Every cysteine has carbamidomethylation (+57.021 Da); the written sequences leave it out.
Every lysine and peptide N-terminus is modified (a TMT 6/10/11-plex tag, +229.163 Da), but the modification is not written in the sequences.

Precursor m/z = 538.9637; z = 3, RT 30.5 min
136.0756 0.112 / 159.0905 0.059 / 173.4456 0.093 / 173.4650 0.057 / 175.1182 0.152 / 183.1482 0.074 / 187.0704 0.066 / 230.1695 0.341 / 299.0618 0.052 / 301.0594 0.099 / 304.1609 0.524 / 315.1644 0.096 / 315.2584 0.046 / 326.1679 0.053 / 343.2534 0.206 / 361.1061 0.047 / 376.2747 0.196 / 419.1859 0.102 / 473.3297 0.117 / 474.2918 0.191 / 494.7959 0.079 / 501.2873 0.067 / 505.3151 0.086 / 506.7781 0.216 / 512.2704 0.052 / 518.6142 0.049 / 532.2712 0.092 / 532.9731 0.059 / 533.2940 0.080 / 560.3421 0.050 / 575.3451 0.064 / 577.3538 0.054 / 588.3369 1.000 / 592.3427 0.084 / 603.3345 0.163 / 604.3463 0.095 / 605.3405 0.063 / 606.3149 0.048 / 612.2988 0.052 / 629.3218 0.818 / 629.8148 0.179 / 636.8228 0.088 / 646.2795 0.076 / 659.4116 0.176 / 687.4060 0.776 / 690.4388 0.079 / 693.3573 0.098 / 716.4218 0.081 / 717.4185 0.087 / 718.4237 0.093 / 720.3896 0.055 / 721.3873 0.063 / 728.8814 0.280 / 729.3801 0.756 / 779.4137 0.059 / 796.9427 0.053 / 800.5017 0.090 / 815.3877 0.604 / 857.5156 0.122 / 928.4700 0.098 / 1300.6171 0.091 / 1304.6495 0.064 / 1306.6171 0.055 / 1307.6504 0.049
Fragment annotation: 175.1182 -> y1 +R, 304.1609 -> y2 +E, 419.1859 -> y3 +D, 532.2712 -> y4 +I, 629.3218 -> y5 +P, 315.1644 -> y5(2+), 815.3877 -> y7 +GE, 928.4700 -> y8 +L, 636.8228 -> y11(2+) +MNV, 343.2534 -> b1 +I, 474.2918 -> b2 +M, 588.3369 -> b3 +N, 687.4060 -> b4 +V, 857.5156 -> b6 +LG, 612.2988 -> y5-17, 315.2584 -> a1, 560.3421 -> a3, 659.4116 -> a4, 533.2940 -> p-17(3+), 187.0704 -> int GE, 326.1679 -> int PID, 230.1695 -> tag ion
Best match: IMNVLGEPIDER
Conf.: almost certain, 99%
PTMs: only the fixed ones
Molecular formula: C67[13C]4H120N17[15N]O22S
Theoretical neutral mass: 1613.8650 Da
Error: +2.7 ppm
Explained intensity: 57%
Stretches of unproven order: none

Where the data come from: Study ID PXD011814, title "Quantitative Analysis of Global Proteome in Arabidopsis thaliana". Biological source: Arabidopsis thaliana. Conditions of this sample: material: seedling. Digestion enzyme: trypsin. Instrument: Q Exactive, HCD.